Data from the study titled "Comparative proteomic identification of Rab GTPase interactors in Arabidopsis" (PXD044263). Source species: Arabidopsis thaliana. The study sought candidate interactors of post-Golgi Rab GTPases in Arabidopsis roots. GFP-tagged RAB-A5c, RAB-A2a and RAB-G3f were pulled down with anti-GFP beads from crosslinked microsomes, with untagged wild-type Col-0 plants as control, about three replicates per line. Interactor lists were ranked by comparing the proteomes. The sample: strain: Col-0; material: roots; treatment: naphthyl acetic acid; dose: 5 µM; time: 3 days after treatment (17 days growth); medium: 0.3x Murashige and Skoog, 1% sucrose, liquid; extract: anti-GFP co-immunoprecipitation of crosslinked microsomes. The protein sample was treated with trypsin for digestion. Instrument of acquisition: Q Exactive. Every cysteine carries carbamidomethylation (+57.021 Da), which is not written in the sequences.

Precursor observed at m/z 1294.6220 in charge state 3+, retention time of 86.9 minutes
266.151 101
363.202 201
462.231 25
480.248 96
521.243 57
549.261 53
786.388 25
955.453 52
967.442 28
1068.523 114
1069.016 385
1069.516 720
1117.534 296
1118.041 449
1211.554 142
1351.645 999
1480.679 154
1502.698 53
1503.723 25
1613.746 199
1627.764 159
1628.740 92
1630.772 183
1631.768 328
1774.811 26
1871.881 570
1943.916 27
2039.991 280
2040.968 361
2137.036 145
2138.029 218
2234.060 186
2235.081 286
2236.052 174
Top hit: QPIGTSAQSDKDYKEPPPAPFFEPGELSSWSFWR (fairly confident, 90%)
PTMs: none; Elemental formula: C180H253N43O54; Monoisotopic mass: 3880.8373 Da; Cleavages seen: 10 of 33; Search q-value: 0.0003; Source protein: Aquaporin PIP1-1 (PIP1-1, P61837); Protein positions: 19-52; Neutral mass: 3880.844 Da; Order not fixed by the main ion series: Q1-E15, P18-A19, P24-E26, S28-R34
Ions assigned:
ion	m/z
y11+	1351.65
y18++ iso1	1069.52
y15+	1871.88
y19++ iso1	1118.04
y18++	1069.02
b15-NH3+	1631.77
y19++	1117.53
y19+ iso1	2235.08
y17+	2039.99
y18+ iso1	2138.03
int(PPPA)	363.20
y19+	2234.06
b15-H2O+	1630.77
y13+	1627.76
y12+	1480.68
y18+	2137.04
b12-NH3+	1211.55
y8+	1068.52
int(PPA)	266.15
b5-NH3+	480.25
int(PFFE)	521.24
b14-NH3+	1502.70
y7+	955.45
b10-H2O+	967.44
y14+	1774.81